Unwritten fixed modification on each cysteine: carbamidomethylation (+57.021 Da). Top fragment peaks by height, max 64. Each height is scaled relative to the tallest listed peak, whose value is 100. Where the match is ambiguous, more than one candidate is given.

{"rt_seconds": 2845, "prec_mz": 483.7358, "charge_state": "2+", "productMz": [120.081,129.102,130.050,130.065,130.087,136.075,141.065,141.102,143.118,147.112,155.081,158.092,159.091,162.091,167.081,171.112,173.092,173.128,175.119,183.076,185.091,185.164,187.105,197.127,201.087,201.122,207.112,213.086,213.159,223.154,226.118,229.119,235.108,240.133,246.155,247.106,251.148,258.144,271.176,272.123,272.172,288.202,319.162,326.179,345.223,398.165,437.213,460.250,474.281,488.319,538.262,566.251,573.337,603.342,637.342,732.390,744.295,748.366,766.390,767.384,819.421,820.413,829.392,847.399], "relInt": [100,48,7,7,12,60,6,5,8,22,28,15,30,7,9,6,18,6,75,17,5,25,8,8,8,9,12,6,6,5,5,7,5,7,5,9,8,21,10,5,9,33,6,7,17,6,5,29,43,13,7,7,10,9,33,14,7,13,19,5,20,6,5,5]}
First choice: EAEYWIR
Certainty: 0.65
Competing matches: EAEYWLR [0.35]
The I/L forms fit the peaks equally well.
Annotation, assuming the first: 175.119 is y1; 288.202 is y2; 474.281 is y3; 637.342 is y4; 766.390 is y5; 201.087 is b2; 158.092 is y1-NH3; 271.176 is y2-NH3; 748.366 is y5-H2O; 819.421 is y6-H2O; 183.076 is b2-H2O; 173.092 is a2; 136.075 is immonium Y; 159.091 is immonium W

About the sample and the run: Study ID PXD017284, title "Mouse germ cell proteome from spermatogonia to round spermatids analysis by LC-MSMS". Material from Mus musculus was analysed. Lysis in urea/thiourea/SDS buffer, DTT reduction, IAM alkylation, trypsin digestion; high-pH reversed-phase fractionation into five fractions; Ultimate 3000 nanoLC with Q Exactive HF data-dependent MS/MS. Proteolysis: trypsin. The mass spectrometer used was Q Exactive HF, with HCD as the fragmentation method.